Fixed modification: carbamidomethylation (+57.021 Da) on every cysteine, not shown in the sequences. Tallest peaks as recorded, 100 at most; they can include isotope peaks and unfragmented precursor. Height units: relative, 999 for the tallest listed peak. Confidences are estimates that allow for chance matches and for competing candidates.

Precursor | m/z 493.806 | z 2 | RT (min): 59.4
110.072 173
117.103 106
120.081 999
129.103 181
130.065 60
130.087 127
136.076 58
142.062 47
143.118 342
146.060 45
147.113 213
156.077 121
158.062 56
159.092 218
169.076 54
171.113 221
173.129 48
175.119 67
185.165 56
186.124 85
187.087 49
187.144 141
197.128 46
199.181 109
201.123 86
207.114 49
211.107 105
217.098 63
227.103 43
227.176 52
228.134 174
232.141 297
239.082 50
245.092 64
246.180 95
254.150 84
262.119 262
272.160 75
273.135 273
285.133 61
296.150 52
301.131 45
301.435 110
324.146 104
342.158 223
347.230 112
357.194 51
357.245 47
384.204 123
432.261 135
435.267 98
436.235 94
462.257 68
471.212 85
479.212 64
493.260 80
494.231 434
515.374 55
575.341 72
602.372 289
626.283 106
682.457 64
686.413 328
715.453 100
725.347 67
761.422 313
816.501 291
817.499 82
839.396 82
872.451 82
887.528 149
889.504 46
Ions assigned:
| m/z | ion |
|---|---|
| 147.11 | y1 +K |
| 246.18 | y2 +V |
| 432.26 | y3 +W |
| 602.37 | y5 +GI |
| 715.45 | y6 +L |
| 816.50 | y7 +T |
| 887.53 | y8 +A |
| 171.11 | b2 +VA |
| 272.16 | b3 +T |
| 129.10 | y1-H2O |
| 130.09 | y1-NH3 |
| 435.27 | y8-H2O(2+) |
| 254.15 | b3-H2O |
| 143.12 | a2 |
| 357.19 | int. GIW |
| 159.09 | immonium W |
| 817.50 | y7 13C |
Interpretation: VATLGIWVK
Probability: 99%
Runners-up: none close
PTMs: none; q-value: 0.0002; Organism: Danio rerio; Neutral mass: 985.597 Da; Stretches of unproven order: G5-I6

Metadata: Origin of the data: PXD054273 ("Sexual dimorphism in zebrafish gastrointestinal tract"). The sample was prepared from Danio rerio. Recorded for this sample: material: gastrointestinal tract. Proteins were cut into peptides with trypsin. Tandem mass spectra were obtained on Q Exactive HF by means of HCD fragmentation.